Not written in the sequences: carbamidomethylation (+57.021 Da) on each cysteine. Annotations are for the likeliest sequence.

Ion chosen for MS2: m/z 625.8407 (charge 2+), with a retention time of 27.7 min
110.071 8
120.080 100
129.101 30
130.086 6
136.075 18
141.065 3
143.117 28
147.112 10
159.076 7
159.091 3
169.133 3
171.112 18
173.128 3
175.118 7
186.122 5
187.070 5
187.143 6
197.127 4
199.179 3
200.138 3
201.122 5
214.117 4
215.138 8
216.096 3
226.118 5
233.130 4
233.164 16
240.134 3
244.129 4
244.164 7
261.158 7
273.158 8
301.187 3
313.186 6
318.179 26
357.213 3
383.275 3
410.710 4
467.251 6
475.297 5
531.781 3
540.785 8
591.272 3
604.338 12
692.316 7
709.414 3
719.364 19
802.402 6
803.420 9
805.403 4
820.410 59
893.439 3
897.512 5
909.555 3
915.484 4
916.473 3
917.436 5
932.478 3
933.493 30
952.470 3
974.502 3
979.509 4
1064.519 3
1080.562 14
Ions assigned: 120.080 (Imm-F), 129.101 (y1-H2O), 130.086 (y1-NH3), 143.117 (a2), 147.112 (y1), 171.112 (b2), 187.143 (internal-LT-CO), 197.127 (internal-LT-H2O), 215.138 (internal-LT), 233.164 (internal-IF-CO), 261.158 (internal-IF), 318.179 (b3), 410.710 (y7(2+)), 467.251 (y8(2+)), 475.297 (y4), 531.781 (y9-H2O(2+)), 540.785 (y9(2+)), 604.338 (y5), 719.364 (y6), 802.402 (y7-H2O), 820.410 (y7), 915.484 (y8-H2O), 916.473 (y8-NH3), 933.493 (y8), 1080.562 (y9)
Call: GIFLTDETARK, 50%; else GLFLTDETARK, 50%
These differ only by I and L, which have the same mass.
Observed mass: 1249.667 Da

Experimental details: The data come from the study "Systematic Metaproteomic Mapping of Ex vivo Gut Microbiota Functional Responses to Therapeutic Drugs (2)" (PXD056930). Conditions of this sample: organism: human gut metagenome; material: feces (ex vivo cultured gut microbiota). Enzyme: trypsin. The instrument in this experiment was Orbitrap Exploris 480; ions were fragmented by HCD.